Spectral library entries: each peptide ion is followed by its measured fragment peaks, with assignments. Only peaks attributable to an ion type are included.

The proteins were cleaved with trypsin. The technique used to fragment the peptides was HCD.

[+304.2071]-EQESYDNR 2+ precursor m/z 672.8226
112.087 55 imm(R-NH3)
136.076 84 imm(Y)
157.108 14 y1-H2O
158.093 50 y1-NH3
175.119 205 y1
258.109 24 internal-QE
272.135 200 y2-NH3
289.162 999 y2
305.215 31 tag ion
387.163 24 y3-NH3
404.189 26 y3
406.262 22 a1
434.257 104 b1
534.321 15 a2
562.316 61 b2
567.253 22 y4
654.285 131 y5
663.363 25 a3
663.816 22 prec-H2O^2+
664.310 30 prec-NH3^2+
691.358 91 b3
760.380 32 b4-H2O
778.391 71 b4
783.326 22 y6
893.375 16 y7-H2O
894.362 30 y7-NH3
911.386 87 y7
913.458 21 a5
941.451 23 b5
1056.481 163 b6
Estimated confidence: confident

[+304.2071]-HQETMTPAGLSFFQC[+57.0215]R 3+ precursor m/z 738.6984
101.071 209 imm(Q)
104.053 74 imm(M)
110.072 98 imm(H)
120.081 139 imm(F)
141.102 227 internal-PA-CO
158.093 56 y1-NH3
169.097 189 internal-PA
171.113 63 internal-GL
175.119 169 y1
221.641 64 b1^2+
226.119 319 internal-PAG
233.096 60 internal-TM
276.135 55 internal-FQ
285.670 470 b2^2+
305.215 142 tag ion
318.123 103 y2-NH3
335.150 79 y2
339.203 69 internal-PAGL
341.146 79 internal-QET-H2O
350.191 697 b3^2+
359.156 54 internal-QET
391.710 999 b4-H2O^2+
400.715 738 b4^2+
414.279 234 a1
442.274 934 b1
446.182 58 y3-NH3
457.230 69 b5-H2O^2+
463.208 103 y3
466.236 92 b5^2+
570.333 238 b2
610.277 192 y4
699.375 250 b3
757.345 206 y5
782.413 106 b4-H2O
800.423 184 b4
844.378 521 y6
931.464 122 b5
957.462 123 y7
1014.486 570 y8
1032.512 73 b6
1085.521 345 y9
1165.555 88 y10-NH3
1182.574 930 y10
1283.623 96 y11
Estimated confidence: confident

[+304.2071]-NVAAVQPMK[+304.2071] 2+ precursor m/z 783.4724
305.215 186 tag ion
391.262 46 a1
419.258 396 b1
451.320 317 y1
490.331 148 a2
518.326 315 b2
561.369 40 a3
582.361 70 y2
589.363 432 b3
632.405 60 a4
660.400 606 b4
679.414 999 y3
759.469 481 b5
789.461 109 y4-H2O
790.446 229 y4-NH3
807.472 138 y4
859.534 52 a6
887.528 430 b6
906.541 91 y5
977.579 79 y6
1048.616 71 y7
Estimated confidence: confident

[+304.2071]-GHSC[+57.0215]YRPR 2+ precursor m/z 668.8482
110.072 159 imm(H)
112.087 123 imm(R-NH3)
157.109 51 y1-H2O
158.092 59 y1-NH3
175.119 248 y1
255.145 54 y2-NH3
272.171 231 y2
305.214 77 tag ion
362.236 116 b1
499.295 80 b2
524.751 88 b6-NH3^2+
533.266 60 b6^2+
659.840 189 prec-H2O^2+
660.334 999 prec-NH3^2+
975.458 65 y7
1065.521 95 b6
Estimated confidence: confident

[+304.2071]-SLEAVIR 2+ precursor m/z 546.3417
102.056 48 imm(E)
112.087 87 imm(R-NH3)
157.109 41 y1-H2O
158.093 170 y1-NH3
175.119 999 y1
271.177 212 y2-NH3
288.203 110 y2
305.215 375 tag ion
314.170 50 internal-LEA
392.247 97 b1
458.309 439 y4
505.331 112 b2
587.352 45 y5
634.374 372 b3
677.414 51 a4
700.436 59 y6
705.411 604 b4
776.485 58 a5
804.479 346 b5
Estimated confidence: confident

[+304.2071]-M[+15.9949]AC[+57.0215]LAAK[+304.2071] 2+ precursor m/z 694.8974
305.215 181 tag ion
451.320 290 y1
452.250 99 b1
459.289 65 b2-CH4SO
504.347 43 y2-H2O
522.358 217 y2
523.288 34 b2
593.395 191 y3
619.321 115 b3-CH4SO
662.899 999 prec-CH4SO^2+
683.318 63 b3
706.479 91 y4
732.405 133 b4-CH4SO
796.403 49 b4
803.441 207 b5-CH4SO
866.513 80 y5
867.440 61 b5
874.477 133 b6-CH4SO
937.549 113 y6
938.473 47 b6
Estimated confidence: confident